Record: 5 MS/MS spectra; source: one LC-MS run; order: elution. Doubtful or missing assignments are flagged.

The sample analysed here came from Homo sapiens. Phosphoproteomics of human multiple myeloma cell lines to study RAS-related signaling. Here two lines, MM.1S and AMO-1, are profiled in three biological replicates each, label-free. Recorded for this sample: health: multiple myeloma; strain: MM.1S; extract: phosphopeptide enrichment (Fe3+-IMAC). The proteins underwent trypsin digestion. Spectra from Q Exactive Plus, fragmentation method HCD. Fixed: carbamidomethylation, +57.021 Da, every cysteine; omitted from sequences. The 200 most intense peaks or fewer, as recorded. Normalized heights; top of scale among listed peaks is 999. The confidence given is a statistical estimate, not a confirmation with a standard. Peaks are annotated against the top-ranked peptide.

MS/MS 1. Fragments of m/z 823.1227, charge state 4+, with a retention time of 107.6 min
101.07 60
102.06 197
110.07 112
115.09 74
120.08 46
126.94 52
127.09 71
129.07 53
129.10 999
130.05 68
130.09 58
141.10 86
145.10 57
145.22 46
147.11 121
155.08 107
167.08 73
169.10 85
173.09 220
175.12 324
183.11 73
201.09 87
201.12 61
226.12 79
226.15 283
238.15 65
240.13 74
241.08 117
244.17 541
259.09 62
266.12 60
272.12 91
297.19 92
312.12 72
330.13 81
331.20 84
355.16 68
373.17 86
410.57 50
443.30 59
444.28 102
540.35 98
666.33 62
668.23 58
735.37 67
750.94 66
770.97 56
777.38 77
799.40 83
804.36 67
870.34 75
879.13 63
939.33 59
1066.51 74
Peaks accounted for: none made
Peptide call: no confident match

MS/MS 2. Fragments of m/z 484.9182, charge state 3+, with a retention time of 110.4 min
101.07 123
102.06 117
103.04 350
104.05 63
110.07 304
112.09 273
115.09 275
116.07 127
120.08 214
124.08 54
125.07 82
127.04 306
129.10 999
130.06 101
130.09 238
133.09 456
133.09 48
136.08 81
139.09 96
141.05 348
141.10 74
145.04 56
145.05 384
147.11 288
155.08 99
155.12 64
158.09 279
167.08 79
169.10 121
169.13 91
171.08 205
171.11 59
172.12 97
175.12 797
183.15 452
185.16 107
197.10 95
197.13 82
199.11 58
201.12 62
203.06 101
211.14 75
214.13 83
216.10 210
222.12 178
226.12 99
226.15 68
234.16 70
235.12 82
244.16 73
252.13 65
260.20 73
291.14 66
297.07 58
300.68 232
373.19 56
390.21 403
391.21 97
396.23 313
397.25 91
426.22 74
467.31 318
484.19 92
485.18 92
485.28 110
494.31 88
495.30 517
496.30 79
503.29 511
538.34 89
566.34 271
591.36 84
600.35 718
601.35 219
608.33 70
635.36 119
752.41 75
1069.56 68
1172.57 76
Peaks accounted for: none made
Peptide call: none found

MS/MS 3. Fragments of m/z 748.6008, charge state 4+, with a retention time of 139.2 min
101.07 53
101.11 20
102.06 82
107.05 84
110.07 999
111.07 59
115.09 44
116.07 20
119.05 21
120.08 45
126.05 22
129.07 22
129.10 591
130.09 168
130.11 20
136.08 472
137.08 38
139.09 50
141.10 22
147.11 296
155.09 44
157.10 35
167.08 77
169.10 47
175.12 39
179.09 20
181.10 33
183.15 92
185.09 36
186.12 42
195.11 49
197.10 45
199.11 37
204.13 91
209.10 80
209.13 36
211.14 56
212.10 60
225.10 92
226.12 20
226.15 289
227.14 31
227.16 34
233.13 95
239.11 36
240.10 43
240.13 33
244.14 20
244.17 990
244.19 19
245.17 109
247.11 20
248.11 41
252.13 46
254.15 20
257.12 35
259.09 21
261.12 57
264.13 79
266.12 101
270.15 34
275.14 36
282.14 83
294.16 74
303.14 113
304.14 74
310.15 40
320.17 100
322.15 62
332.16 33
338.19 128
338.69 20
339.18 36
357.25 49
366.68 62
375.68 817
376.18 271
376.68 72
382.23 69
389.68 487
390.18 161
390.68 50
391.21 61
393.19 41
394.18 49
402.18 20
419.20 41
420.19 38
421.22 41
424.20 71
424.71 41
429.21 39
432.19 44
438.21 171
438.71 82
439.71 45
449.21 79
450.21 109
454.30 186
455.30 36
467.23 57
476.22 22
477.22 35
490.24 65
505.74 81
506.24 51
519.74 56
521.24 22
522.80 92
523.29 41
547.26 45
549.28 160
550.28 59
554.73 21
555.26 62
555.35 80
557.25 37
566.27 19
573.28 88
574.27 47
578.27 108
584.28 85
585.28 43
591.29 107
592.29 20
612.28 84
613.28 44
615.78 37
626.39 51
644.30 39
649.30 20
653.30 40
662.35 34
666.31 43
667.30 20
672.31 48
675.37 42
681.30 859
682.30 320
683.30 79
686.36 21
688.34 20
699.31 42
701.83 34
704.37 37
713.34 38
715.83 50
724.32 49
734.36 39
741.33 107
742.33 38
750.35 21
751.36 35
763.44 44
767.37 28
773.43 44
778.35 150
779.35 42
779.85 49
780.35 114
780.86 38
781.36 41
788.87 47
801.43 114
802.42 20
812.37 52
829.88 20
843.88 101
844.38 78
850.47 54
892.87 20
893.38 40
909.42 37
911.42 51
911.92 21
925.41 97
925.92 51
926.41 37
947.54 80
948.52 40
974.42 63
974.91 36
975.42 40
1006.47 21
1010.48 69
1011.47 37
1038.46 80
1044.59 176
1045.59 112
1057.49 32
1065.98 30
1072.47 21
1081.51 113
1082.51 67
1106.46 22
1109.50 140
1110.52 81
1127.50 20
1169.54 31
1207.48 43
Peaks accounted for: y1 +K 147.11 | y2 +P 244.17 | y3 +L 357.25 | y4 +P 454.30 | y5 +T 555.35 | y6 +A 626.39 | y7 +H 763.44 | y7^2 382.23 | y9 +PS 947.54 | y10 +P 1044.59 | y10^2 522.80 | b2 +YR 320.17 | b3 +E 449.21 | b4 +Y 612.28 | b9 1207.48 | b14^2 892.87 | y1-H2O 129.10 | y1-NH3 130.09 | y2-H2O 226.15 | y2-NH3 227.14 | b2-NH3 303.14 | b5-H3PO4 681.30 | b6-H3PO4 778.35 | b6-H3PO4^2 389.68 | b7-H3PO4^2 438.21 | b8-H3PO4 1038.46 | b8-H3PO4^2 519.74 | b9-H3PO4 1109.50 | b9-H3PO4^2 555.26 | b12-H3PO4^2 715.83 | b13-H3PO4^2 779.85 | b14-H3PO4^2 843.88 | b15-H3PO4^2 925.41 | b18-H3PO4^2 1065.98 | b18-NH3^2 1106.46 | a3 421.22 | a4 584.28 | int. AP-CO 141.10 | int. PS-CO 157.10 | int. PS-H2O 167.08 | int. AP 169.10 | int. TP-H2O 181.10 | int. PL-CO 183.15 | int. PS 185.09 | int. PP 195.11 | int. SH-CO 197.10 | int. TP 199.11 | int. HA 209.10 | int. PL 211.14 | int. SH 225.10 | int. PY-CO 233.13 | int. ATP-H2O 252.13 | int. QQ 257.12 | int. PY 261.12 | int. PPS-H2O 264.13 | int. HQ 266.12 | int. ATP 270.15 | int. PPS 282.14 | int. PSH-H2O 304.14 | int. HAT 310.15 | int. PSH 322.15 | int. PYA 332.16 | int. APSH 393.19 | int. HQQ 394.18 | int. PPSH 419.20 | int. PPYA 429.21 | int. PSHQ 450.21 | int. PPSHA 490.24 | int. HQQY 557.25 | int. PSHQQ 578.27 | int. PPSHAT 591.29 | int. PYAPSH 653.30 | int. PSHQQY 741.33 | imm(Q) 101.07 | imm(K) 101.11 | imm(E) 102.06 | imm(H) 110.07 | imm(Y) 136.08 | imm(H) M+1 111.07 | y1-H2O M+1 130.11 | imm(Y) M+1 137.08 | y2-H2O M+1 227.16 | y2 M+1 245.17 | b6-H3PO4^2 M+1 390.18 | b6-H3PO4^2 M+2 390.68 | b7-H3PO4^2 M+1 438.71 | y4 M+1 455.30 | y10^2 M+1 523.29 | a4 M+1 585.28 | int. PPSHAT M+1 592.29 | b4 M+1 613.28 | b5-H3PO4 M+1 682.30 | b5-H3PO4 M+2 683.30 | int. PSHQQY M+1 742.33 | b6-H3PO4 M+1 779.35 | b14-H3PO4^2 M+1 844.38 | b14^2 M+1 893.38 | b15-H3PO4^2 M+1 925.92 | b15-H3PO4^2 M+2 926.41 | y10 M+1 1045.59 | b9-H3PO4 M+1 1110.52
Peptide call: YREYS(+79.97)PPYAPSHQQYPPSHATPLPK - near certain, 99%

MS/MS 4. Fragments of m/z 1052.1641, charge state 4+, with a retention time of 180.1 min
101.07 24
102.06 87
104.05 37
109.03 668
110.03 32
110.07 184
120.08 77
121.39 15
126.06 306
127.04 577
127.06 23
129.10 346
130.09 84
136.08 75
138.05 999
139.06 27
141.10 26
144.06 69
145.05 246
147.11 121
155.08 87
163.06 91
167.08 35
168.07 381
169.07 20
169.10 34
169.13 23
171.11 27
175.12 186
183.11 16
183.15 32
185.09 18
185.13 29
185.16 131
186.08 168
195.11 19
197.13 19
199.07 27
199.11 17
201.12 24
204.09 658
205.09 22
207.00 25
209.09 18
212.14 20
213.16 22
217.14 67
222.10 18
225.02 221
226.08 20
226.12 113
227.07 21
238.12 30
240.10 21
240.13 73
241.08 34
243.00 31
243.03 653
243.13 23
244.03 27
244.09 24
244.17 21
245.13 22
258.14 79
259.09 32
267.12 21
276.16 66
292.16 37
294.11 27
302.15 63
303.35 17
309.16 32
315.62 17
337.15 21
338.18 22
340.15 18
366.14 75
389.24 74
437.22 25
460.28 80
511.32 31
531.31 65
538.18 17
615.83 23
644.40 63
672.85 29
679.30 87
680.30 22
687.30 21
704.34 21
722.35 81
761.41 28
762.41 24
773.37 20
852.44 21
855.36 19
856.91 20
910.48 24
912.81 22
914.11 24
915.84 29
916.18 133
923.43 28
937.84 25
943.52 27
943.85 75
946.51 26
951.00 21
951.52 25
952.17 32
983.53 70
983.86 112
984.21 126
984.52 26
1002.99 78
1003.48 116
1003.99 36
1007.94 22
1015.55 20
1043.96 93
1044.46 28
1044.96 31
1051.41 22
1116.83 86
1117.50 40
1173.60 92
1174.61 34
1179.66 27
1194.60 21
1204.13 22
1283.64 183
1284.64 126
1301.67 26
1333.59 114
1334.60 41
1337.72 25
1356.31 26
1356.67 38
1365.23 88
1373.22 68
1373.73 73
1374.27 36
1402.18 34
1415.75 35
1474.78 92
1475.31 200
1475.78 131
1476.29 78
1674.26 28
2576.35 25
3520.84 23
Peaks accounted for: none made
Peptide call: unassigned

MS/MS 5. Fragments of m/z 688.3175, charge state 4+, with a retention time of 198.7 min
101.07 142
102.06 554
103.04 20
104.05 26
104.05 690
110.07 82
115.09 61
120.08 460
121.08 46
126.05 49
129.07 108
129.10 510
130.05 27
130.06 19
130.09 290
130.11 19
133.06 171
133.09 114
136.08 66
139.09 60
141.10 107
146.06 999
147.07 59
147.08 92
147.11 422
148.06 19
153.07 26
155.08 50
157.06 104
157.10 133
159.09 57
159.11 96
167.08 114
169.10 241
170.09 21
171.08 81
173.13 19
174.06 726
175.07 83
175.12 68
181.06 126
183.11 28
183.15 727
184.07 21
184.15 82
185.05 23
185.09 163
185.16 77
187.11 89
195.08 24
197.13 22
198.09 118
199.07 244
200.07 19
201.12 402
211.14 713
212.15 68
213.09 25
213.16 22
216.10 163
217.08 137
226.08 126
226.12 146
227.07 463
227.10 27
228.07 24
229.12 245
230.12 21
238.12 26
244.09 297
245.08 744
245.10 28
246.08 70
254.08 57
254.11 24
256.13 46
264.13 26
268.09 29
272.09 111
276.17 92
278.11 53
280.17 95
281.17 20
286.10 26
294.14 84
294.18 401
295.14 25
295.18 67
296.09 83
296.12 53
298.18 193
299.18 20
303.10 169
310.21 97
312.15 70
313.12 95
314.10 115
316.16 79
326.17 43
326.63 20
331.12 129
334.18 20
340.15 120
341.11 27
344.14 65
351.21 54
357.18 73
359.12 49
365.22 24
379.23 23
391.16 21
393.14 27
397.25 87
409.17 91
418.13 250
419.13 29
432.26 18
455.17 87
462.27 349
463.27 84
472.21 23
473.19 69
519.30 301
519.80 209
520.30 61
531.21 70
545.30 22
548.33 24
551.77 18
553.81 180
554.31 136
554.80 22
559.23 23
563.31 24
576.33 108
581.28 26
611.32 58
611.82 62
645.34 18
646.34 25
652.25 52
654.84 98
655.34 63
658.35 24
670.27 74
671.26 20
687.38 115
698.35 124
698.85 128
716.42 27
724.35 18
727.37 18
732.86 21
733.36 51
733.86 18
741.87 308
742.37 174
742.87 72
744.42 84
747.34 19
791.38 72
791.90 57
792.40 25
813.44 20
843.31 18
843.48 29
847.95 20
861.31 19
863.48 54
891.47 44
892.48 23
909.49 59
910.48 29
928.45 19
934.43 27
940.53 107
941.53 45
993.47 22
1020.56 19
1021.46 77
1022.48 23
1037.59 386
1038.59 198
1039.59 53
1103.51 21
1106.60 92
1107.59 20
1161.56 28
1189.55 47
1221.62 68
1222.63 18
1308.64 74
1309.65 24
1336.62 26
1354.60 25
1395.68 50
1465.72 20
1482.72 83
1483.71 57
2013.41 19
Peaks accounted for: y1 +K 147.11 | y2 +F 294.18 | y3 +A 365.22 | y3^2 183.11 | y4 +P 462.27 | y7 +RPQ 843.48 | y8 +P 940.53 | y9 +P 1037.59 | y9^2 519.30 | y13^2 747.34 | b1 +(+42.01)-M 174.06 | b2 +E 303.10 | b3 +D 418.13 | b4 +L 531.21 | y1-H2O 129.10 | y1-NH3 130.09 | y2-H2O 276.17 | y9-NH3 1020.56 | y10-H3PO4 1106.60 | y10-H3PO4^2 553.81 | y11-H3PO4^2 611.32 | y12-H3PO4^2 654.84 | y13-H3PO4^2 698.35 | y14-H3PO4 1482.72 | y14-H3PO4^2 741.87 | y16-H3PO4^2 847.95 | b7-H2O 843.31 | a1 146.06 | int. SPL-H2O 280.17 | int. SPL 298.18 | int. PLV 310.21 | int. DQS-H2O 313.12 | int. PAF 316.16 | int. DQS 331.12 | int. DLD 344.14 | int. PPR 351.21 | int. LDQ 357.18 | int. SPLV 397.25 | int. DLDQ 472.21 | int. EDLD 473.19 | imm(Q) 101.07 | imm(E) 102.06 | imm(M) 104.05 | imm(F) 120.08 | imm(F) M+1 121.08 | a1 M+1 147.07 | int. SPL-H2O M+1 281.17 | y2 M+1 295.18 | int. SPL M+1 299.18 | b3 M+1 419.13 | y4 M+1 463.27 | y9^2 M+1 519.80 | y9^2 M+2 520.30 | y10-H3PO4^2 M+1 554.31 | y11-H3PO4^2 M+1 611.82 | y12-H3PO4^2 M+1 655.34 | y13-H3PO4^2 M+1 698.85 | y14-H3PO4^2 M+1 742.37 | y14-H3PO4^2 M+2 742.87 | y8 M+1 941.53 | y9 M+1 1038.59 | y9 M+2 1039.59
Peptide call: (+42.01)-MEDLDQSPLVSSSDS(+79.97)PPRPQPAFK - near certain, 99%